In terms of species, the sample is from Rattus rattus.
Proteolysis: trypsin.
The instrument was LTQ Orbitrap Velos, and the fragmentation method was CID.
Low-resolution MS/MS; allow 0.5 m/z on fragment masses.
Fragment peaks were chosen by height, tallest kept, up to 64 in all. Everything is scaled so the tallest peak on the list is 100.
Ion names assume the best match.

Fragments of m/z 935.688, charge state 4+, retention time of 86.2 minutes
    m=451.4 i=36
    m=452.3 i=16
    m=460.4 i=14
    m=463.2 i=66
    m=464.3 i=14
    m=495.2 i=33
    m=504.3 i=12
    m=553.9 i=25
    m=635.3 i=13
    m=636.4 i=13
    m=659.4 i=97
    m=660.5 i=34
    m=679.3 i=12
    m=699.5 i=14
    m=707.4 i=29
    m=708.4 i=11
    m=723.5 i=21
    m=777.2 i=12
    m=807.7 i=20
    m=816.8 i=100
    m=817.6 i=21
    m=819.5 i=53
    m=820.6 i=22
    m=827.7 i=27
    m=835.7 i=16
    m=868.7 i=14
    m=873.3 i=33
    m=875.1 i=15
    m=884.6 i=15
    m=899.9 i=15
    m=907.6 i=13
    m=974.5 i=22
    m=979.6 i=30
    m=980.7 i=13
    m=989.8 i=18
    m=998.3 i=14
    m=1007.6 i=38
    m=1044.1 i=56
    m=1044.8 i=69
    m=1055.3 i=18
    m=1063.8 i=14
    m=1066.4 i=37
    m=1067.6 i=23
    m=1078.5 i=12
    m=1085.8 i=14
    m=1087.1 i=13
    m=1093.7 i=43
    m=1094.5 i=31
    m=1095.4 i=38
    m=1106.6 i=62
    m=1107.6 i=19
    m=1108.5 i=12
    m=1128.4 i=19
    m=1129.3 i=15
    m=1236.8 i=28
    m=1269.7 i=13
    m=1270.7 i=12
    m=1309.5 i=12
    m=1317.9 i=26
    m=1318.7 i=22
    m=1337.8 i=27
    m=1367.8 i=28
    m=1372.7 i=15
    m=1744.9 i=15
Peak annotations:
* 463.2 = y3 +C[+57.0215]QR
* 659.4 = y5 +PV
* 819.5 = y6 +C[+57.0215]
* 1066.4 = y8 +SC[+57.0215]
* 998.3 = y16²⁺
* 1055.3 = y17²⁺ +I
* 1128.4 = y18²⁺ +F
* 1317.9 = y21²⁺ +YSQ
* 636.4 = b3 +[+304.2054]-AM[+15.9949]L
* 707.4 = b4 +A
* 1007.6 = b8
* 1106.6 = b9 +V
* 1269.7 = b10 +Y
* 1744.9 = b14
* 1044.1 = b17²⁺ +TQL
* 1337.8 = b22²⁺
* 1085.8 = b18-H2O²⁺
* 495.2 = a2
* 464.3 = y3 13C
* 660.5 = y5 13C
* 708.4 = b4 13C
* 820.6 = y6 13C
* 1067.6 = y8 13C
* 1107.6 = b9 13C
* 1270.7 = b10 13C
Matches:
1. [+304.2054]-AM[+15.9949]LAGATAVYSQFITQLTDENQSC[+57.0215]C[+57.0215]PVC[+57.0215]QR: 0.99
PTMs: an iTRAQ 8-plex tag on the N-terminus, oxidation on M2, carbamidomethylation on C24, carbamidomethylation on C25 and carbamidomethylation on C28
Molecular formula: C149[13C]7H251N44[15N]O53S4
Share of listed intensity explained: 46%
Stretches of unproven order: A1-L3, G5-A8, S11-Q12, T15-L17, T18-Q22, S23-C24, P26-V27, C28-R30